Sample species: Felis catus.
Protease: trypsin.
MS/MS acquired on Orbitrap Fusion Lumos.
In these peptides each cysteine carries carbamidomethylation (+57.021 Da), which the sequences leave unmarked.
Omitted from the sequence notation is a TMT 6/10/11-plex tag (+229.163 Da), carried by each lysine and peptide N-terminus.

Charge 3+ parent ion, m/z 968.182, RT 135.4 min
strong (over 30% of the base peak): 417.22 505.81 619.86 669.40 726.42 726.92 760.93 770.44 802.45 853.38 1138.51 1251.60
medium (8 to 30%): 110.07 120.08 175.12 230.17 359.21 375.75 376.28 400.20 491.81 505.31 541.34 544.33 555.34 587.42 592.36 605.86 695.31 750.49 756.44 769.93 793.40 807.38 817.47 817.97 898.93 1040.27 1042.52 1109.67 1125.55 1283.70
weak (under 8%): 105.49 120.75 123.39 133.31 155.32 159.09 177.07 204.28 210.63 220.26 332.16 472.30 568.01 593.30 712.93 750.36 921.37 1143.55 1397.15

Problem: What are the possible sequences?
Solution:
1. KYPYVEVNSILGIDSAYDQNR (99%)

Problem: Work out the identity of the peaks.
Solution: y1 = 175.12 | y3 = 417.22 | y5 = 695.31 | y7 = 853.38 | y10 = 1138.51 | y11 = 1251.60 | b1 = 587.42 | b2 = 750.49 | b2++ = 375.75 | b4++ = 505.81 | b5 = 1109.67 | b5++ = 555.34 | b6++ = 619.86 | b7++ = 669.40 | b8++ = 726.42 | b9++ = 769.93 | y3-NH3 = 400.20 | b9-H2O++ = 760.93 | b10-H2O++ = 817.47 | tag ion = 230.17 | b8++ 13C = 726.92 | b9++ 13C = 770.44 | b10-H2O++ 13C = 817.97